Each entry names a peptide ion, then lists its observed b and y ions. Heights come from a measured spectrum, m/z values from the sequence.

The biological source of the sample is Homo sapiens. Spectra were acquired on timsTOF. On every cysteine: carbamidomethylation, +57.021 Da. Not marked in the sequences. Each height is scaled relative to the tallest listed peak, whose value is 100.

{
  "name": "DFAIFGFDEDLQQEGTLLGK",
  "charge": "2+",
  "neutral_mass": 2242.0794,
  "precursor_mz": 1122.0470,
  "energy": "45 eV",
  "peaks": [[1649.8018,34,"y15"],[1445.7118,23,"y13"],[1330.6849,75,"y12"],[1201.6423,52,"y11"],[1157.4786,25,"b10"],[973.5313,38,"y9"],[798.3821,43,"b7"],[594.2922,100,"b5"],[588.3715,38,"y6"],[447.2238,84,"b4"],[430.3024,79,"y4"],[334.1397,51,"b3"],[263.1026,67,"b2"]]
}

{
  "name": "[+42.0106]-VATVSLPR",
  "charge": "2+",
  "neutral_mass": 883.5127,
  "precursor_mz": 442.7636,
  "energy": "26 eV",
  "peaks": [[743.4410,54,"y7"],[672.4039,100,"y6"],[571.3562,63,"y5"],[472.2878,73,"y4"],[385.2558,23,"y3"],[314.1711,55,"b3"]]
}

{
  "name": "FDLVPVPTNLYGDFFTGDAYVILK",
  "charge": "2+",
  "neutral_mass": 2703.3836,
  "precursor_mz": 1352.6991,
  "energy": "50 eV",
  "peaks": [[1096.6038,37,"b10"],[983.5197,19,"b9"],[979.5459,45,"y9"],[768.4291,41,"b7"],[671.3763,46,"b6"],[572.3079,100,"b5"],[475.2551,79,"b4"]]
}

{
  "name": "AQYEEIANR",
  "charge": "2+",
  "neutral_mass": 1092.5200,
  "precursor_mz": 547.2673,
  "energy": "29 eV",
  "peaks": [[1022.4902,4,"y8"],[894.4316,100,"y7"],[805.3727,2,"b7"],[734.3356,4,"b6"],[731.3682,45,"y6"],[621.2515,9,"b5"],[602.3256,36,"y5"],[492.2089,1,"b4"],[473.2831,33,"y4"],[363.1663,5,"b3"],[360.1990,16,"y3"],[289.1619,6,"y2"],[200.1030,5,"b2"]]
}